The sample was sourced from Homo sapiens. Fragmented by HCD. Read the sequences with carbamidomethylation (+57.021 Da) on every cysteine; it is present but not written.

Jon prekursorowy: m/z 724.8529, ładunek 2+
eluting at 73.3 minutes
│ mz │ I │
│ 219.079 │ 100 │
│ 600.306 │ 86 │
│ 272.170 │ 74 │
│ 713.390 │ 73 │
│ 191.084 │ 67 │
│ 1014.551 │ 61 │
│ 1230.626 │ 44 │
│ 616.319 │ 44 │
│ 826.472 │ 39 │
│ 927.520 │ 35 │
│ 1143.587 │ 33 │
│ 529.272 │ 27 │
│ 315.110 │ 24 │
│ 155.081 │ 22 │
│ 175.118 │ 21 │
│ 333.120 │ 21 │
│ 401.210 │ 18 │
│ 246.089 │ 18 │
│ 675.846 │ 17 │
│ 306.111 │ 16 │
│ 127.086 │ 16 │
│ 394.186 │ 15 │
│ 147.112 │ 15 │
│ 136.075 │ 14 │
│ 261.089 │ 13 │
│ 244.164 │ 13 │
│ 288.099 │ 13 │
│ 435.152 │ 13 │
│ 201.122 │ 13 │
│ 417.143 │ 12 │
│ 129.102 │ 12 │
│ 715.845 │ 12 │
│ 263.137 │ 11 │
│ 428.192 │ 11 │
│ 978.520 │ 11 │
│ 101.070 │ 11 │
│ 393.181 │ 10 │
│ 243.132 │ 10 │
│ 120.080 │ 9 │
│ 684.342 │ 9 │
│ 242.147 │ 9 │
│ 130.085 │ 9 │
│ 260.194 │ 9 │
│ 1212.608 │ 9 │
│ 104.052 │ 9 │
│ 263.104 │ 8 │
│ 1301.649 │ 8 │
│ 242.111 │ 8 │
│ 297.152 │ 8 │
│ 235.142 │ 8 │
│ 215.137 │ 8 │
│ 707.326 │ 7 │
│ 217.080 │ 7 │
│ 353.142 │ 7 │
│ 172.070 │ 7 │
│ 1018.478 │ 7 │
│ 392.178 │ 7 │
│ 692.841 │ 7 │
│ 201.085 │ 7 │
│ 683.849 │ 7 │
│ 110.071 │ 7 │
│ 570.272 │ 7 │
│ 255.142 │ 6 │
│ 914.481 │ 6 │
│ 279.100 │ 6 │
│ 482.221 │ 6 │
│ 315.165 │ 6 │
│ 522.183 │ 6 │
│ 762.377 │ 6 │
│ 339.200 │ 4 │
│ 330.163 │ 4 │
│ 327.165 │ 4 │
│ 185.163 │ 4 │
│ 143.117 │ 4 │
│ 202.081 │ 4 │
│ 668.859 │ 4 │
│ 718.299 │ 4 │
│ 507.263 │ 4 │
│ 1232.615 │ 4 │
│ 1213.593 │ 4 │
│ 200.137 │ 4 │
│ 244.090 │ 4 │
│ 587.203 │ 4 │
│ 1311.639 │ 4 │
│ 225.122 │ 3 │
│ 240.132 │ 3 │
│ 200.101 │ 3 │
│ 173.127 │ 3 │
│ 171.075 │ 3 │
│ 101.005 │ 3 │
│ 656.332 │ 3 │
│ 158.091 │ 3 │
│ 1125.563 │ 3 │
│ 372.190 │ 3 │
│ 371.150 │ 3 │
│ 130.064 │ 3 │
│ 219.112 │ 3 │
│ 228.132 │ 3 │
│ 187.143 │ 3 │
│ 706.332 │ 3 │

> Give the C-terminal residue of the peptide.
R, that is, arginine.

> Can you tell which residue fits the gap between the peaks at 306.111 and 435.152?
Delta = 129.041; match: glutamate (E) (residue mass 129.043).

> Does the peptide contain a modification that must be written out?
Yes, report oxidation on M1.

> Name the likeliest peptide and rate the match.
M[+15.9949]ASESTLLAQEPR (confidence 0.99)

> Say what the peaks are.
219.08: b2
600.31: y5
272.17: y2
713.39: y6
191.08: a2
1014.55: y9
1230.63: y11
826.47: y7
927.52: y8
1143.59: y10
529.27: y4
155.08: b2-CH4SO
175.12: y1
401.21: y3
306.11: b3
288.10: b3-H2O
435.15: b4
417.14: b4-H2O
715.85: precursor-H2O^2
101.07: Imm-Q
1212.61: y11-H2O
104.05: Imm-M
242.11: b3-CH4SO
215.14: internal TL
217.08: internal SE
255.14: y2-NH3
522.18: b5
718.30: b7-H2O
1213.59: y11-NH3
200.10: internal AQ
158.09: y1-NH3
187.14: internal TL-CO

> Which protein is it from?
Isoleucine--tRNA ligase, mitochondrial (IARS2, Q9NSE4), residues 935 to 947.